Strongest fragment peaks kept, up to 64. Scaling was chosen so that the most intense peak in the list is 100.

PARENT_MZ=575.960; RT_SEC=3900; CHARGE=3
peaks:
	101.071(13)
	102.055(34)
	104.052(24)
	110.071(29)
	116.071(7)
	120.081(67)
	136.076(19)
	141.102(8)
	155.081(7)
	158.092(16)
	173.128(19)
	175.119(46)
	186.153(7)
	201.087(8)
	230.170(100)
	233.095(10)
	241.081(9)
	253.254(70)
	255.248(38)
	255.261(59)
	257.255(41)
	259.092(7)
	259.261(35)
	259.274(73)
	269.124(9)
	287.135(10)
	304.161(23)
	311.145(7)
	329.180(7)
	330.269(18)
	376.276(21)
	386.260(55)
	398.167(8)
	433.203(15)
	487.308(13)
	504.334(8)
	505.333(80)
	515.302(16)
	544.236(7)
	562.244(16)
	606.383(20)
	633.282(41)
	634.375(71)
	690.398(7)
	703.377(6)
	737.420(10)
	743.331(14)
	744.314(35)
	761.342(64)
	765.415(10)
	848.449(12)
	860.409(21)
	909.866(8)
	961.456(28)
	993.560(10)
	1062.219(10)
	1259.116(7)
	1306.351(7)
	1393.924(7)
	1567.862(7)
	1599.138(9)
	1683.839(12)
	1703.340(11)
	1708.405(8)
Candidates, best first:
1. FK[TMT6plex]EMTVQAEEER [0.99]
PTMs: a TMT 6/10/11-plex tag on K2
Chemical formula: C71[13C]4H121N18[15N]O25S
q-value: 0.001
Neutral mass: 1724.858 Da
What each peak is: 175.119 is y1, 304.161 is y2, 433.203 is y3, 562.244 is y4, 633.282 is y5, 761.342 is y6, 860.409 is y7, 961.456 is y8, 505.333 is b2, 634.375 is b3, 765.415 is b4, 158.092 is y1-NH3, 287.135 is y2-NH3, 544.236 is y4-H2O, 743.331 is y6-H2O, 744.314 is y6-NH3, 848.449 is b5-H2O, 606.383 is a3, 737.420 is a4, 201.087 is AE internal, 233.095 is MT internal, 241.081 is EE-H2O internal, 259.092 is EE internal, 329.180 is TVQ internal, 487.308 is K[TMT6plex]E internal, 101.071 is imm(Q), 102.055 is imm(E), 104.052 is imm(M), 120.081 is imm(F), 230.170 is cleaved tag

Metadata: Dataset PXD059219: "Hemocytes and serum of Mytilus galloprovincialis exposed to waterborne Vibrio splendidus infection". The origin of the sample is Mytilus galloprovincialis. The sample: run type: fraction series; material: hemocytes; tmt mix: 5 control and 5 Vibrio splendidus infected pools; fraction: high pH fraction 3. Proteins were subjected to digestion with trypsin. Measurements were performed with LTQ Orbitrap Elite as the instrument.